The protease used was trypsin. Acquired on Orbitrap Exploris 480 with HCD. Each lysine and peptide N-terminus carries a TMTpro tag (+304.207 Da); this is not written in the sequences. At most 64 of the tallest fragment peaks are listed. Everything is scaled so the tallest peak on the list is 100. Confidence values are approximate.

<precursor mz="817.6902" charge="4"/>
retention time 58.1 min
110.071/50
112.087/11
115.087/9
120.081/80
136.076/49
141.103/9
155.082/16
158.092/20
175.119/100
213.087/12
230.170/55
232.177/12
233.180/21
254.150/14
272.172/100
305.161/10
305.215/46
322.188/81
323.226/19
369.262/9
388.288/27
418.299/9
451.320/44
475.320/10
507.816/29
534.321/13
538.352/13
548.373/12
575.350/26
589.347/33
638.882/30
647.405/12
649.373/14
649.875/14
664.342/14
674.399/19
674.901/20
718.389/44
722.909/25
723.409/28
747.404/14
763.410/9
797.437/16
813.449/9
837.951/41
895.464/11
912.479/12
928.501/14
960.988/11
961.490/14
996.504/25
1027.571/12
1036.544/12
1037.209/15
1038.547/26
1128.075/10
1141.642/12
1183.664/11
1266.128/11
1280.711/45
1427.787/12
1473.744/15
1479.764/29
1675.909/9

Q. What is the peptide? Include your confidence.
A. KYNYVAMDTEFPGVVARPIGEFR
Confidence: 99%

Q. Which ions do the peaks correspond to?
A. 112.087 R-17 immonium, 120.081 F immonium, 136.076 Y immonium, 155.082 PG internal, 158.092 y1-17, 175.119 y1, 254.150 PGV internal, 305.161 y2-17, 305.215 tag ion, 322.188 y2, 369.262 b1^2+, 507.816 b3^2+, 589.347 b4^2+, 638.882 b5^2+, 649.373 y12^2+, 649.875 y12^2+ isotope, 674.399 b6^2+, 674.901 b6^2+ isotope, 718.389 y6, 722.909 y13^2+, 723.409 y13^2+ isotope, 797.437 b8^2+, 837.951 y15^2+, 895.464 y16^2+, 912.479 b10^2+, 928.501 y8-17, 960.988 y17^2+, 961.490 y17^2+ isotope, 996.504 y18^2+, 1027.571 y9-17, 1183.664 y11-17, 1266.128 y22^2+, 1280.711 y12-17, 1427.787 y13-17

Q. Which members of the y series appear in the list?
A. y1, y2, y6, y12, y13, y15, y16, y17, y18 and y22.

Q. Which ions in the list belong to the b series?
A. b1, b3, b4, b5, b6, b8 and b10.